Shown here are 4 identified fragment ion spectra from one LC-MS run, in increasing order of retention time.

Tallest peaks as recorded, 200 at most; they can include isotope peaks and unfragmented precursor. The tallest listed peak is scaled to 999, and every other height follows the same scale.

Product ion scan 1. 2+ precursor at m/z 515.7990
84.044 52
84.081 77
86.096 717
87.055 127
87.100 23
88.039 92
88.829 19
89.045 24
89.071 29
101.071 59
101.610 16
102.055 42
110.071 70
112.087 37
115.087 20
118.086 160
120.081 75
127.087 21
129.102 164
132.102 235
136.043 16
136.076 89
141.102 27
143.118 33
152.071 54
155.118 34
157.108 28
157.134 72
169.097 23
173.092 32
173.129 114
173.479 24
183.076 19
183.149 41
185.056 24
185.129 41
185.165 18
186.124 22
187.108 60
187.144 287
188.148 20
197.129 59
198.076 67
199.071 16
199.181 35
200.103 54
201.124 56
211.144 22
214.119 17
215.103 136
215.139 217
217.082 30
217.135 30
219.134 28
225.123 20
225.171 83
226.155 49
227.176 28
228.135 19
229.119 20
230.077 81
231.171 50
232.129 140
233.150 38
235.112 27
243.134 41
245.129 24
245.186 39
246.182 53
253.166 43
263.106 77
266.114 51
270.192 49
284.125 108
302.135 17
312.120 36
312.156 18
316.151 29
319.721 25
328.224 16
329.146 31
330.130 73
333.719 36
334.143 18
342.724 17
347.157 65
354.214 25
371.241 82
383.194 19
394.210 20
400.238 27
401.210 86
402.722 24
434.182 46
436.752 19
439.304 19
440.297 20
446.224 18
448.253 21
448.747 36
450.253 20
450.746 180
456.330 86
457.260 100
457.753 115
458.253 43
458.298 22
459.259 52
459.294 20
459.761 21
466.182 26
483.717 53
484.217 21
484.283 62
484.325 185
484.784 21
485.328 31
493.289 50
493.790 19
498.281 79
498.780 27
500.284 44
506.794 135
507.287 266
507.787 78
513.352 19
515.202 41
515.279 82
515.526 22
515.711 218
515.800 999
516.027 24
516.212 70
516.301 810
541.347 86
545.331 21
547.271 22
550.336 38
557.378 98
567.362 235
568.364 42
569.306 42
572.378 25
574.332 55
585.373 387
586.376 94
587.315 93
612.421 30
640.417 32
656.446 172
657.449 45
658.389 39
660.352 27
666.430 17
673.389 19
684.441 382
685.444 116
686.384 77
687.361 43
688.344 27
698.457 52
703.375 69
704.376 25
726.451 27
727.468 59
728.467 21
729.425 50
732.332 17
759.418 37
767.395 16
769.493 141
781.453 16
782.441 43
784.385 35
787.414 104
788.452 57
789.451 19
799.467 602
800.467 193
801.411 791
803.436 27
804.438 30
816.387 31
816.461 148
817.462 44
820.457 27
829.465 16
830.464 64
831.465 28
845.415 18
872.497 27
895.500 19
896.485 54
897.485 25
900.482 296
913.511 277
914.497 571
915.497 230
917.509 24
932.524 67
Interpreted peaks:
118.086 → y1
232.129 → y2
347.157 → y3
446.224 → y4
547.271 → y5
660.352 → y6
270.192 → b2
371.241 → b3
484.325 → b4
585.373 → b5
684.441 → b6
342.724 → b6^2
799.467 → b7
400.238 → b7^2
913.511 → b8
457.260 → b8^2
214.119 → y2-H2O
215.103 → y2-NH3
329.146 → y3-H2O
330.130 → y3-NH3
253.166 → b2-NH3
354.214 → b3-NH3
567.362 → b5-H2O
666.430 → b6-H2O
333.719 → b6-H2O^2
781.453 → b7-H2O
782.441 → b7-NH3
895.500 → b8-H2O
896.485 → b8-NH3
448.253 → b8-H2O^2
448.747 → b8-NH3^2
456.330 → a4
557.378 → a5
656.446 → a6
506.794 → precursor-H2O^2
507.287 → precursor-NH3^2
515.800 → precursor^2
316.151 → int(TVD)
328.224 → int(LTL)
86.096 → immonium L/I
87.055 → immonium N
88.039 → immonium D
112.087 → immonium R-NH3
87.100 → immonium L/I iso1
485.328 → b4 iso1
507.787 → precursor-NH3^2 iso1
516.301 → precursor^2 iso1
568.364 → b5-H2O iso1
586.376 → b5 iso1
657.449 → a6 iso1
685.444 → b6 iso1
800.467 → b7 iso1
897.485 → b8-NH3 iso1
Peptide matches:
1. RLTLTVDNV (confidence 99%)

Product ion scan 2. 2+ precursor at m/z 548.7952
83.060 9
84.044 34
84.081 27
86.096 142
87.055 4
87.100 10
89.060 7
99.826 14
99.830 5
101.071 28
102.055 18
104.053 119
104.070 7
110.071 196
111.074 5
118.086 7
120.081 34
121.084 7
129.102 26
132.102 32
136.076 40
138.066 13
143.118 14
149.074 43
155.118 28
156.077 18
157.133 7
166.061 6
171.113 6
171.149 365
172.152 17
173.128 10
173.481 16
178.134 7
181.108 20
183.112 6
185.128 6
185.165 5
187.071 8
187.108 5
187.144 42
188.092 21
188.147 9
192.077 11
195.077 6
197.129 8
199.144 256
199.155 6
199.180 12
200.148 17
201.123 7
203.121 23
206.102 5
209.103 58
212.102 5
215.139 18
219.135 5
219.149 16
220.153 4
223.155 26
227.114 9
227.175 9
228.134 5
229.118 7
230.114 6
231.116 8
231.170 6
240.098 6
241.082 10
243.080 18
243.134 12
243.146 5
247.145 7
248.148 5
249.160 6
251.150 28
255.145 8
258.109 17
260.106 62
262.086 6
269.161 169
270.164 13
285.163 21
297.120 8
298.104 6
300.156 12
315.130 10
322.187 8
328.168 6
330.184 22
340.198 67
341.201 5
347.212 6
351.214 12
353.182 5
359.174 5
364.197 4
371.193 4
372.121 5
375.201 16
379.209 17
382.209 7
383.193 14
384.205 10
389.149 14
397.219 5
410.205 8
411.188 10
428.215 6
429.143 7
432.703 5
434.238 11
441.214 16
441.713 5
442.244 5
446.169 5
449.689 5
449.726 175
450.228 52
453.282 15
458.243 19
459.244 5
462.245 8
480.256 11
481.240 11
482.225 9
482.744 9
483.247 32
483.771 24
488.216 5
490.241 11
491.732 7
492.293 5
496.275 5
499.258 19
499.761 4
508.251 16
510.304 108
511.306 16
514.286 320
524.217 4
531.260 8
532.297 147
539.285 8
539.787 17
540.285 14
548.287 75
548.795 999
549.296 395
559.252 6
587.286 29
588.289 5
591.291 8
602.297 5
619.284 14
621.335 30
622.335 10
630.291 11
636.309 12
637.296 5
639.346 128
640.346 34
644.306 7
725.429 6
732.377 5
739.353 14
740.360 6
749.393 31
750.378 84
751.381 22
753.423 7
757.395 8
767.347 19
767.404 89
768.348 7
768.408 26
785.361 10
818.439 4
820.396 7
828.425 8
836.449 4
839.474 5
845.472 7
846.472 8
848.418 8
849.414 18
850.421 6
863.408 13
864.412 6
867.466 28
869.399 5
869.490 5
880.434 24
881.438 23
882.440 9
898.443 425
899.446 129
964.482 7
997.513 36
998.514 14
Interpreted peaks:
132.102 → y1
269.161 → y2
340.198 → y3
453.282 → y4
510.304 → y5
639.346 → y6
767.404 → y7
384.205 → y7^2
898.443 → y8
449.726 → y8^2
997.513 → y9
499.258 → y9^2
199.144 → b2
330.184 → b3
458.243 → b4
587.286 → b5
644.306 → b6
757.395 → b7
828.425 → b8
483.247 → b9^2
251.150 → y2-H2O
322.187 → y3-H2O
621.335 → y6-H2O
749.393 → y7-H2O
750.378 → y7-NH3
375.201 → y7-H2O^2
880.434 → y8-H2O
441.214 → b4-NH3
171.149 → a2
539.787 → precursor-H2O^2
548.795 → precursor^2
143.118 → int(GL-CO)
157.133 → int(LA-CO)
171.113 → int(GL)
181.108 → int(AH-CO)
185.128 → int(LA)
187.071 → int(EG)
203.121 → int(VM-CO)
209.103 → int(AH)
230.114 → int(QE-CO)
231.116 → int(VM)
240.098 → int(QE-H2O)
258.109 → int(QE)
260.106 → int(MQ)
297.120 → int(QEG-H2O)
300.156 → int(EGL)
315.130 → int(QEG)
359.174 → int(VMQ)
371.193 → int(EGLA)
379.209 → int(GLAH)
389.149 → int(MQE)
428.215 → int(QEGL)
446.169 → int(MQEG)
488.216 → int(VMQE)
84.044 → immonium E-H2O
86.096 → immonium L/I
101.071 → immonium Q
102.055 → immonium E
104.053 → immonium M
110.071 → immonium H
87.100 → immonium L/I iso1
111.074 → immonium H iso1
172.152 → a2 iso1
200.148 → b2 iso1
270.164 → y2 iso1
341.201 → y3 iso1
450.228 → y8^2 iso1
459.244 → b4 iso1
499.761 → y9^2 iso1
511.306 → y5 iso1
540.285 → precursor-H2O^2 iso1
549.296 → precursor^2 iso1
588.289 → b5 iso1
622.335 → y6-H2O iso1
640.346 → y6 iso1
751.381 → y7-NH3 iso1
768.408 → y7 iso1
881.438 → y8-H2O iso1
882.440 → y8-H2O iso2
899.446 → y8 iso1
998.514 → y9 iso1
Peptide matches:
1. VVMQEGLAHI (confidence 99%)

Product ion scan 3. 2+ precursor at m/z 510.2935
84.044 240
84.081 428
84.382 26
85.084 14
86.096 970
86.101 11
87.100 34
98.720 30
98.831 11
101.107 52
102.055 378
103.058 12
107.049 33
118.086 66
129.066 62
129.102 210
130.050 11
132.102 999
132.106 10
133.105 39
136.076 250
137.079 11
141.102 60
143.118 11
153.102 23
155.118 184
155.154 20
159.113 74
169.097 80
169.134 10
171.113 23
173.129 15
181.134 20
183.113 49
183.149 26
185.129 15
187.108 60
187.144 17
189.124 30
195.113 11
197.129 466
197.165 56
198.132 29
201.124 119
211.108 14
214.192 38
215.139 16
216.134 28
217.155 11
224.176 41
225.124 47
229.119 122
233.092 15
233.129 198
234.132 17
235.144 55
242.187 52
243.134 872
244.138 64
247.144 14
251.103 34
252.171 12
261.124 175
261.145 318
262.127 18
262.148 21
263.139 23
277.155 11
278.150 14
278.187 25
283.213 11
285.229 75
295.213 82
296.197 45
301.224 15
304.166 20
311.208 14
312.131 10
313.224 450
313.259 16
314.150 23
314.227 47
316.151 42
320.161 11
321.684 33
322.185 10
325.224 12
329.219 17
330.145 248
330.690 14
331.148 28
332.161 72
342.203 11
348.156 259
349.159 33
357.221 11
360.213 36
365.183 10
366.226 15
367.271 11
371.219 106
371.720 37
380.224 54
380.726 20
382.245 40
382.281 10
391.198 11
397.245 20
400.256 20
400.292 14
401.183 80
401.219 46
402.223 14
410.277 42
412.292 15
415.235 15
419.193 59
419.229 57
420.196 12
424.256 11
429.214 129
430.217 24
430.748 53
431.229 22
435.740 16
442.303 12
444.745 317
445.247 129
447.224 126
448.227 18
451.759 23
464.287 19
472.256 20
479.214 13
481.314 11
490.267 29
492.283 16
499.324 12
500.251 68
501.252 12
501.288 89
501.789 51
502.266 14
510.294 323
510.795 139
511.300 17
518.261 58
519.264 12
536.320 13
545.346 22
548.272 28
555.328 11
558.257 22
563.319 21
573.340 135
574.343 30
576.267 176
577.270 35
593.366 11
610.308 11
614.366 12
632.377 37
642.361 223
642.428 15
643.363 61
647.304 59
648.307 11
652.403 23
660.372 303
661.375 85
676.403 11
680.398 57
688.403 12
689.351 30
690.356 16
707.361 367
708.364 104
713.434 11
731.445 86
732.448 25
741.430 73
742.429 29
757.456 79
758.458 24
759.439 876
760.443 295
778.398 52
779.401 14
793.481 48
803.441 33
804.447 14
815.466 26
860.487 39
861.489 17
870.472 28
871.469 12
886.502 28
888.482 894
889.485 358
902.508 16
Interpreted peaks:
132.102 → y1
261.145 → y2
360.213 → y3
610.308 → y5
707.361 → y6
778.398 → y7
242.187 → b2
313.224 → b3
410.277 → b4
573.340 → b5
660.372 → b6
330.690 → b6^2
759.439 → b7
380.224 → b7^2
888.482 → b8
444.745 → b8^2
243.134 → y2-H2O
342.203 → y3-H2O
689.351 → y6-H2O
224.176 → b2-H2O
295.213 → b3-H2O
296.197 → b3-NH3
197.129 → b4-NH3^2
555.328 → b5-H2O
642.361 → b6-H2O
321.684 → b6-H2O^2
741.430 → b7-H2O
371.219 → b7-H2O^2
870.472 → b8-H2O
435.740 → b8-H2O^2
101.107 → a1
214.192 → a2
285.229 → a3
382.281 → a4
545.346 → a5
632.377 → a6
731.445 → a7
860.487 → a8
501.288 → precursor-H2O^2
510.294 → precursor^2
141.102 → int(AP-CO)
159.113 → int(SV-CO)
169.097 → int(AP)
185.129 → int(IA)
187.108 → int(SV)
201.124 → int(VE-CO)
211.108 → int(VE-H2O)
229.119 → int(VE)
233.092 → int(YS-H2O)
233.129 → int(PY-CO)
251.103 → int(YS)
261.124 → int(PY)
316.151 → int(SVE)
330.145 → int(PYS-H2O)
332.161 → int(APY)
348.156 → int(PYS)
419.193 → int(APYS)
445.247 → int(IAPY)
447.224 → int(PYSV)
479.214 → int(YSVE)
576.267 → int(PYSVE)
84.044 → immonium E-H2O
84.081 → immonium K-NH3
86.096 → immonium L/I
102.055 → immonium E
136.076 → immonium Y
85.084 → immonium K-NH3 iso1
87.100 → immonium L/I iso1
103.058 → immonium E iso1
133.105 → y1 iso1
137.079 → immonium Y iso1
234.132 → int(PY-CO) iso1
244.138 → y2-H2O iso1
262.127 → int(PY) iso1
262.148 → y2 iso1
314.227 → b3 iso1
322.185 → b6-H2O^2 iso1
331.148 → int(PYS-H2O) iso1
349.159 → int(PYS) iso1
371.720 → b7-H2O^2 iso1
380.726 → b7^2 iso1
420.196 → int(APYS) iso1
448.227 → int(PYSV) iso1
501.789 → precursor-H2O^2 iso1
510.795 → precursor^2 iso1
511.300 → precursor^2 iso2
574.343 → b5 iso1
577.270 → int(PYSVE) iso1
643.363 → b6-H2O iso1
661.375 → b6 iso1
690.356 → y6-H2O iso1
708.364 → y6 iso1
732.448 → a7 iso1
742.429 → b7-H2O iso1
760.443 → b7 iso1
779.401 → y7 iso1
861.489 → a8 iso1
871.469 → b8-H2O iso1
889.485 → b8 iso1
Peptide matches:
1. KIAPYSVEI (confidence 99%)

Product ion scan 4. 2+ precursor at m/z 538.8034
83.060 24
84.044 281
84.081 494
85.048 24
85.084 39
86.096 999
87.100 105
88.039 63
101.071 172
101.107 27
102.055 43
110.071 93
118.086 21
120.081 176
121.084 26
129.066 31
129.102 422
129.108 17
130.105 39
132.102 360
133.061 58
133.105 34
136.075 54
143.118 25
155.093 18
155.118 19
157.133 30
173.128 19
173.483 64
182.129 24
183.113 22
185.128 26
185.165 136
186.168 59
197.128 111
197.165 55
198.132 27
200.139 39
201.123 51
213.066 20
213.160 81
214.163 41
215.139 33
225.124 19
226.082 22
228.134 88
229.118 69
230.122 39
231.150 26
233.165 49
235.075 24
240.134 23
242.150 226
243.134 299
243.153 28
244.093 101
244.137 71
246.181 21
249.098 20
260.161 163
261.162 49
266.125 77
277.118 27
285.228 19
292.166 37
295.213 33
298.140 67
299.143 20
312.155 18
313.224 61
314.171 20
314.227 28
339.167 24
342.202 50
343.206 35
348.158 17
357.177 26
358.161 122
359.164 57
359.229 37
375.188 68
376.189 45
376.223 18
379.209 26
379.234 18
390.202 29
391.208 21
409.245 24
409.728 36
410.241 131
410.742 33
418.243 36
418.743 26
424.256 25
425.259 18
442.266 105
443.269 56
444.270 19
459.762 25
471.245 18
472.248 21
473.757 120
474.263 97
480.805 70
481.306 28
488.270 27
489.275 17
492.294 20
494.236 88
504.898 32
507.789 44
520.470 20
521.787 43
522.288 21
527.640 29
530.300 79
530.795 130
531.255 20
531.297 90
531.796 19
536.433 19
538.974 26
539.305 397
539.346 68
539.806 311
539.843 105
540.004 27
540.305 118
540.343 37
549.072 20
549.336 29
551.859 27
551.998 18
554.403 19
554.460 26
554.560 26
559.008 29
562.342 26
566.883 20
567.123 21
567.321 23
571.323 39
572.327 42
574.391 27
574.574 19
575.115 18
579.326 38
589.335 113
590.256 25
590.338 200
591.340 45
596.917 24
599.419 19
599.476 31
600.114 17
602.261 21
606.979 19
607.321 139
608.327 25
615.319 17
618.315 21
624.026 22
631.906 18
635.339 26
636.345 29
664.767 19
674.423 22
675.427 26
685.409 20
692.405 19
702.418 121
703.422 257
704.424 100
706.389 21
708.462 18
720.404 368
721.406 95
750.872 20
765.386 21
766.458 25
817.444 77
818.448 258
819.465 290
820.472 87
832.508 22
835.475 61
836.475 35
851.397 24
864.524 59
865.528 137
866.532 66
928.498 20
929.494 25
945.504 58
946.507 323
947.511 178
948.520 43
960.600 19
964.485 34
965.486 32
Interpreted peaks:
132.102 → y1
260.161 → y2
375.188 → y3
488.270 → y4
635.339 → y5
200.139 → b2
313.224 → b3
442.266 → b4
589.335 → b5
702.418 → b6
817.444 → b7
945.504 → b8
242.150 → y2-H2O
243.134 → y2-NH3
357.177 → y3-H2O
358.161 → y3-NH3
471.245 → y4-NH3
618.315 → y5-NH3
182.129 → b2-H2O
183.113 → b2-NH3
295.213 → b3-H2O
424.256 → b4-H2O
571.323 → b5-H2O
101.107 → a1
285.228 → a3
674.423 → a6
314.171 → int(ALE)
376.189 → int(FLD)
390.202 → int(LEF)
84.044 → immonium E-H2O
84.081 → immonium K-NH3
86.096 → immonium L/I
88.039 → immonium D
101.071 → immonium Q
102.055 → immonium E
120.081 → immonium F
85.048 → immonium E-H2O iso1
85.084 → immonium K-NH3 iso1
87.100 → immonium L/I iso1
121.084 → immonium F iso1
133.105 → y1 iso1
243.153 → y2-H2O iso1
244.137 → y2-NH3 iso1
261.162 → y2 iso1
314.227 → b3 iso1
359.164 → y3-NH3 iso1
443.269 → b4 iso1
444.270 → b4 iso2
489.275 → y4 iso1
Peptide matches:
1. KALEFLDQL (confidence 99%)

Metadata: The sample originates from Homo sapiens. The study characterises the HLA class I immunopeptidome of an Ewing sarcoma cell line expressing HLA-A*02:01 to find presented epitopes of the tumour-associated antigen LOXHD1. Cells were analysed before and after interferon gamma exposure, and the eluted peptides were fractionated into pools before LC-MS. Sample conditions: run type: fraction series; strain: SK-N-MC expressing HLA-A*02:01; material: cells; health: Ewing sarcoma; treatment: interferon gamma; dose: 100 IU/mL; time: 24 h; extract: HLA class I peptides (bb7.2 immunoprecipitation); fraction: 10. The analysis was done without digesting the sample with a protease. Recorded with HCD fragmentation (instrument: Orbitrap Fusion).